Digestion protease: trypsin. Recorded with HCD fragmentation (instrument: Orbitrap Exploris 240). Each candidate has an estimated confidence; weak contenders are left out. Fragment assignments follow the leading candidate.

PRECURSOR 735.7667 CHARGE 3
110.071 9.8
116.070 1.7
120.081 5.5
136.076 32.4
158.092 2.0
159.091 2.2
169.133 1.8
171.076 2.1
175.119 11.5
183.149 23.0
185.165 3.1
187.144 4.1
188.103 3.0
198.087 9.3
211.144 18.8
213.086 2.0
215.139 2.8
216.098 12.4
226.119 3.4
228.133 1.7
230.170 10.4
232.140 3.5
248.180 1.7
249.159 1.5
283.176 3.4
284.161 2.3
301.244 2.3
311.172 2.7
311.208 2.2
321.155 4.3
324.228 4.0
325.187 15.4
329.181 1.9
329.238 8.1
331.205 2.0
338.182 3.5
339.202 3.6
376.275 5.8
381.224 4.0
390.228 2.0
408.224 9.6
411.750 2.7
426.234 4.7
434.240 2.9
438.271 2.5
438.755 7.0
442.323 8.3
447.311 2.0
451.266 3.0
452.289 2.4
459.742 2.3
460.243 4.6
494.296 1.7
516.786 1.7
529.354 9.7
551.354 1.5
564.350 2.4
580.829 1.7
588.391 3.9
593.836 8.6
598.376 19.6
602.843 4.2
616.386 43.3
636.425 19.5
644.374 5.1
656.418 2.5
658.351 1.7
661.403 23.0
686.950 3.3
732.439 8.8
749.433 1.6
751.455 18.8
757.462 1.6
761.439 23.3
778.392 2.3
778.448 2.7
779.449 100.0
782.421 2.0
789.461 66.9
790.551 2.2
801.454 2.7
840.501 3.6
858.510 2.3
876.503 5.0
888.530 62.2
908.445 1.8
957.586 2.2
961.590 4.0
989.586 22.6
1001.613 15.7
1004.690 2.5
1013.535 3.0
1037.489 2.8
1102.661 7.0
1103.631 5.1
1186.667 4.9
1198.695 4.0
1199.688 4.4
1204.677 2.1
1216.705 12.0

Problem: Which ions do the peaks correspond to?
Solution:
136.076 → Y immonium
158.092 → y1-NH3
175.119 → y1
183.149 → internal PI-CO
187.144 → internal TL-CO
188.103 → internal NT-CO
198.087 → internal NT-H2O
211.144 → internal PI
215.139 → internal TL
216.098 → internal NT
226.119 → internal GAP
228.133 → internal IN
230.170 → whole tag
301.244 → a1
311.172 → internal INT-H2O
321.155 → y2-NH3
324.228 → internal PII
325.187 → internal PIN
329.181 → internal INT
329.238 → b1
331.205 → y5^2
338.182 → y2
339.202 → internal GAPI
426.234 → internal PINT
434.240 → y3-NH3
442.323 → b2
451.266 → y3
529.354 → b3
564.350 → y4
588.391 → a4
598.376 → b4-H2O
616.386 → b4
644.374 → y5-NH3
661.403 → y5
732.439 → y6
751.455 → a5
761.439 → b5-H2O
779.449 → b5
789.461 → y7
876.503 → b6
888.530 → y8
961.590 → a7
989.586 → b7
1001.613 → y9
1102.661 → y10
1103.631 → b8
1186.667 → b9-H2O
1198.695 → y11-H2O
1199.688 → y11-NH3
1204.677 → b9
1216.705 → y11

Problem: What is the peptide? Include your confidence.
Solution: (tmt)-VLSSYPINTLVGAPIIYR (prob. 99%)

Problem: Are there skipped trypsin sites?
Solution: The peptide contains none.

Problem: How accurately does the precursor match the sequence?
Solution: The m/z calculates to 735.7663, so the error is +0.5 ppm.

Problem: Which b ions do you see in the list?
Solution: b1, b2, b3, b4, b5, b6, b7, b8 and b9.